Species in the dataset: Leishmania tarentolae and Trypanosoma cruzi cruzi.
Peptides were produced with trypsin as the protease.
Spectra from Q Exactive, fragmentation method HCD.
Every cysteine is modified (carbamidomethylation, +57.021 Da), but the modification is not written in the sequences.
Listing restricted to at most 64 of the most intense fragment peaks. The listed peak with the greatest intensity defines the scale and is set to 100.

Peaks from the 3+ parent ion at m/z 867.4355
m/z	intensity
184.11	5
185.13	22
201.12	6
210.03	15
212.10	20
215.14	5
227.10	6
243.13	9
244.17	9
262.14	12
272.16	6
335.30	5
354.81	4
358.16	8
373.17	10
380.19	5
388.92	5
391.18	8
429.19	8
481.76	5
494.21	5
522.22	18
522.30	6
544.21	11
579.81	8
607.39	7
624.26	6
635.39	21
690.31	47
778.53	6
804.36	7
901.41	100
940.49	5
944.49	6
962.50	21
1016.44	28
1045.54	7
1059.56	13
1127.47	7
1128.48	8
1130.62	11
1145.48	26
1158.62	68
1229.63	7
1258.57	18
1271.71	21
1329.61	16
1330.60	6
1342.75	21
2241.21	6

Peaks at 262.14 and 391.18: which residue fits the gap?
The spacing comes out at 129.04. That corresponds to glutamate (E), residue mass 129.04.

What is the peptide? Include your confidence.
{"LSALLHPDDPVLALEDPNPAMEDK": 0.99}

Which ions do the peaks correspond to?
PN-CO internal = 184.11, AL internal = 185.13, b2+ = 201.12, PN internal = 212.10, LE-CO internal = 215.14, LE internal = 243.13, a3+ = 244.17, y2+ = 262.14, b3+ = 272.16, LED internal = 358.16, y3-H2O+ = 373.17, y3+ = 391.18, b9++ = 481.76, y4+ = 522.22, PAMED internal = 544.21, b11++ = 579.81, a6+ = 607.39, b6+ = 635.39, y6+ = 690.31, y7+ = 804.36, y8+ = 901.41, b9-H2O+ = 944.49, b9+ = 962.50, y9+ = 1016.44, b10+ = 1059.56, y10-H2O+ = 1127.47, y10-H2O+ isotope = 1128.48, a11+ = 1130.62, y10+ = 1145.48, b11+ = 1158.62, y11+ = 1258.57, b12+ = 1271.71, y12+ = 1329.61, b13+ = 1342.75

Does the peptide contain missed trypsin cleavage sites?
None.

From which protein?
AMP-dependent synthetase/ligase domain-containing protein (LtaPh_3006500, A0A640KM09, Leishmania tarentolae), residues 260 to 283.